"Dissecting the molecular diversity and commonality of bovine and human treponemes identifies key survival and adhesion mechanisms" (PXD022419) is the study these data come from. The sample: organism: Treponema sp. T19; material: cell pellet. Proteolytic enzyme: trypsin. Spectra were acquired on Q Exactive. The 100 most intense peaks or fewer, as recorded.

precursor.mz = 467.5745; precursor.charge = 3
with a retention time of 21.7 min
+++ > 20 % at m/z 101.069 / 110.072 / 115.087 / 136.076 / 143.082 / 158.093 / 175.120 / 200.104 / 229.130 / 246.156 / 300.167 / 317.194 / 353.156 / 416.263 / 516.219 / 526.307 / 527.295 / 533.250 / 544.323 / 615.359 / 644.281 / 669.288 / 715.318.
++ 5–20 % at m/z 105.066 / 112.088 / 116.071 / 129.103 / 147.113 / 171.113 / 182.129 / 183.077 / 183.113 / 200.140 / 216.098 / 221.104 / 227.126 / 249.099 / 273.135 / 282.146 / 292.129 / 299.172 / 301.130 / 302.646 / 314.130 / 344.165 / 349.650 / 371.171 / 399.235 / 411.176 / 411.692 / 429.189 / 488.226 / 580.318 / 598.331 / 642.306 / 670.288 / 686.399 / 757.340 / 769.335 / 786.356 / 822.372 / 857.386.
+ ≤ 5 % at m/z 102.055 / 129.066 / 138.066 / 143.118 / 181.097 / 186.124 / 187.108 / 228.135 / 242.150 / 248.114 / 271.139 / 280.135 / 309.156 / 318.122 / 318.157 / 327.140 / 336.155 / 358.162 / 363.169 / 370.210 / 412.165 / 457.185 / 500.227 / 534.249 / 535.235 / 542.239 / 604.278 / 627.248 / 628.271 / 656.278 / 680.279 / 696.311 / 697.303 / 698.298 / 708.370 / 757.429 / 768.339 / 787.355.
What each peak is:
110.072  H immonium
112.088  R-NH3 immonium
115.087  internal-AA-CO
136.076  Y immonium
143.082  internal-AA
143.118  internal-VA-CO
158.093  y1-NH3
171.113  internal-VA
175.120  y1
200.104  internal-QA
200.140  internal-QV-CO
216.098  b2
228.135  internal-QV
229.130  y2-NH3
242.150  internal-VAA
246.156  y2
271.139  internal-QAA
273.135  internal-HY-CO
292.129  internal-YQ
299.172  internal-AQV
300.167  y3-NH3
301.130  internal-HY
314.130  b5-NH3^2
317.194  y3
349.650  b6-NH3^2
353.156  b3
358.162  b6^2
363.169  internal-YQA
370.210  internal-AAQV
399.235  y4-NH3
416.263  y4
429.189  internal-QHY
488.226  a4
500.227  internal-HYQA
516.219  b4
527.295  y5-NH3
544.323  y5
598.331  y6-NH3
615.359  y6
627.248  b5-NH3
644.281  b5
686.399  y7
697.303  b6-H2O
698.298  b6-NH3
715.318  b6
757.429  y8
768.339  b7-H2O
769.335  b7-NH3
786.356  b7
787.355  b7+i
857.386  b8
Putative peptide: SQHYQAAAQVAAR - 99%
Modified residues: none
Formula: C59H93N21O19
Matched intensity: 73%
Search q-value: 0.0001
Measured neutral mass: 1399.702 Da